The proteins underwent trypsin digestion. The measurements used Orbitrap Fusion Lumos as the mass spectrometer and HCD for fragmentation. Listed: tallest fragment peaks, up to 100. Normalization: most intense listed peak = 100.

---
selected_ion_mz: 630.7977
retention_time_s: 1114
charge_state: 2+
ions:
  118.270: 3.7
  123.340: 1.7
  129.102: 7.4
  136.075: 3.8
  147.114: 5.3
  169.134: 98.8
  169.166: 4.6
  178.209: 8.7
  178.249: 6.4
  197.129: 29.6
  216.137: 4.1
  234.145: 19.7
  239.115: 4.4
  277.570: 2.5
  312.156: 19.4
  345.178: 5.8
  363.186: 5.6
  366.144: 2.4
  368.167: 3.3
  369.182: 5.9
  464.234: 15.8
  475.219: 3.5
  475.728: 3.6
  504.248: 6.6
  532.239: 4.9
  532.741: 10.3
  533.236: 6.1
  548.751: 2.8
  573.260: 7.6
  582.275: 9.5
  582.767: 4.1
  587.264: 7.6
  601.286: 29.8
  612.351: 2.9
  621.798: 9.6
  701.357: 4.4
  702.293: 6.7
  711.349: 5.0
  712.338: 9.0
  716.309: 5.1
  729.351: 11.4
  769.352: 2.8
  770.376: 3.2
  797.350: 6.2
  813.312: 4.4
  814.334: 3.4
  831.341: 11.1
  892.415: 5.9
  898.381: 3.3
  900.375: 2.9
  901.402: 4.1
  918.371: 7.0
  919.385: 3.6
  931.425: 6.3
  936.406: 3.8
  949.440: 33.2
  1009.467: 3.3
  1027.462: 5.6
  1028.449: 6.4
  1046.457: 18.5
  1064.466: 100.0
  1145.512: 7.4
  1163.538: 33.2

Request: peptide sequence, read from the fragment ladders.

From precursor m/z 630.7977 and charge 2+, the neutral mass comes to 1259.581 Da.

y ions, from the C-terminus, starting at water plus a proton (19.018):
y1 147.114: +128.096 = K
y2 234.145: +87.031 = S
y3 363.186: +129.041 = E
y4 464.234: +101.048 = T
y5 601.286: +137.052 = H
y6 729.351: +128.065 = Q
y7 892.415: +163.064 = Y
y8 949.440: +57.025 = G
y9 1064.466: +115.026 = D
y10 1163.538: +99.072 = V
From: last y ion; to: whole peptide (MH+); difference: 97.05 = P

b series, N-terminal end first, starting from the mass of a proton (1.007):
b2 197.129: +196.122 = a gap, perhaps P + V
b3 312.156: +115.027 = D
b4 369.182: +57.026 = G
b5 532.239: +163.057 = Y
b7 797.350: +265.111 = a gap, perhaps H + Q

This spectrum was matched to PVDGYQHTESK, which has a computed mass of 1259.578 Da.

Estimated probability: 0.99
Marked peaks: 1064.466 -> y9 | 169.134 -> a2 | 949.440 -> y8 | 1163.538 -> y10 | 601.286 -> y5 | 197.129 -> b2 | 234.145 -> y2 | 312.156 -> b3 | 1046.457 -> y9-H2O | 464.234 -> y4 | 729.351 -> y6 | 532.741 -> y9++ | 621.798 -> precursor-H2O++ | 582.275 -> y10++ | 712.338 -> y6-NH3 | 573.260 -> y10-H2O++ | 1145.512 -> y10-H2O | 129.102 -> y1-H2O | 504.248 -> a5 | 931.425 -> y8-H2O | 797.350 -> b7 | 892.415 -> y7 | 369.182 -> b4 | 345.178 -> y3-H2O | 1027.462 -> b9 | 363.186 -> y3 | 147.114 -> y1 | 711.349 -> y6-H2O | 532.239 -> b5 | 239.115 -> int(HT) | 216.137 -> y2-H2O | 136.075 -> imm. Y | 475.219 -> y8++